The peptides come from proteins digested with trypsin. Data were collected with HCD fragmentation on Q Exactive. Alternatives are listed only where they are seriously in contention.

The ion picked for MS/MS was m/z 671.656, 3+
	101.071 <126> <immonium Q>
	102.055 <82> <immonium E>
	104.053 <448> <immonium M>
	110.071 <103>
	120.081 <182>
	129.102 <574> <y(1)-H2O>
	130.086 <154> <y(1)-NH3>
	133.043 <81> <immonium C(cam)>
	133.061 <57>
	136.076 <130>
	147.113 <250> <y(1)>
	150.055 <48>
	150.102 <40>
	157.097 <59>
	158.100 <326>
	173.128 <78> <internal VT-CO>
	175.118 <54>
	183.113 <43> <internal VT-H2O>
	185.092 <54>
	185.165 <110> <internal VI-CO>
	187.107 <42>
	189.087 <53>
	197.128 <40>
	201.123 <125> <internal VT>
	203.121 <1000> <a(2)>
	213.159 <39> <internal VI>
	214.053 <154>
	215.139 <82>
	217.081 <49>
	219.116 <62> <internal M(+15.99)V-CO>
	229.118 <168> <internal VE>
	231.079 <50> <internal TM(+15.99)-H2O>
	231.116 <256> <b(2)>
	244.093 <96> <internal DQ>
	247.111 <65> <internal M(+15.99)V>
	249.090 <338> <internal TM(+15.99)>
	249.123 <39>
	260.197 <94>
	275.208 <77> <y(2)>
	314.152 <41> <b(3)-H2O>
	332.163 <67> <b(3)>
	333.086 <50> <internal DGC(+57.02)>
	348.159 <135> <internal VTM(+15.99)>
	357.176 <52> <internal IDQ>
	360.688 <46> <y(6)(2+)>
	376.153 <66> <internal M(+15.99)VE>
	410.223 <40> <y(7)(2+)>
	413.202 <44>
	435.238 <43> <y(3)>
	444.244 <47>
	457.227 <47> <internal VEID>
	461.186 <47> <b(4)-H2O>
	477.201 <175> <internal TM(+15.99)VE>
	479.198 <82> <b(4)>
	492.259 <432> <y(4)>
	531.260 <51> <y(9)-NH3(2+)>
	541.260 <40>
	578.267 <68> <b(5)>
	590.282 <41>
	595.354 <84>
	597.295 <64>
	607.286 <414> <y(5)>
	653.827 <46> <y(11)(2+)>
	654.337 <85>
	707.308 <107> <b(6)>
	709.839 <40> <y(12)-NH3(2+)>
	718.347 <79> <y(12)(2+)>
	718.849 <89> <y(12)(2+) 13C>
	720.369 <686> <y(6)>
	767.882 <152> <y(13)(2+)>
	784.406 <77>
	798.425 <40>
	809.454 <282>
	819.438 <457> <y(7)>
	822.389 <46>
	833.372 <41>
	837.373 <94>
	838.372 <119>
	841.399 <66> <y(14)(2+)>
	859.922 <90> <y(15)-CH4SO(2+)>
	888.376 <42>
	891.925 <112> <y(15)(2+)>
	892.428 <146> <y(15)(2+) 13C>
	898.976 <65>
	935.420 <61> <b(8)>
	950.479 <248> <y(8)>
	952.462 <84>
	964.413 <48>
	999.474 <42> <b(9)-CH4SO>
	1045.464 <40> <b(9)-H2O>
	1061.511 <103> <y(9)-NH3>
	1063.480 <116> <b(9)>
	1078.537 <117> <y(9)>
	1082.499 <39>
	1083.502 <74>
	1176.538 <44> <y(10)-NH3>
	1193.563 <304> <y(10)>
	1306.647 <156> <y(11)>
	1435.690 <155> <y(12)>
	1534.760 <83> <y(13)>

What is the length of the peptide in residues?
Number of residues: 17.

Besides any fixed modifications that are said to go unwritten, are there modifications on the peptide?
Yes. Mods: oxidation on M4 and carbamidomethylation on C15.

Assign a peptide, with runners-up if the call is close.
MVTM(+15.99)VEIDQMVIDGC(+57.02)KK (0.99)

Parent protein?
Spermine synthase (SMS, P52788), residues 215 to 231.

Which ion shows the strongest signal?
The peak at m/z 203.121 comes from a(2), that is, the first 2 residues (MV), charge 1+, minus CO.

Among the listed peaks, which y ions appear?
y1, y2, y3, y4, y5, y6, y7, y8, y9, y10, y11, y12, y13, y14 and y15.

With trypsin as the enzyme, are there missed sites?
No cut occurred after K16, so the count is 1.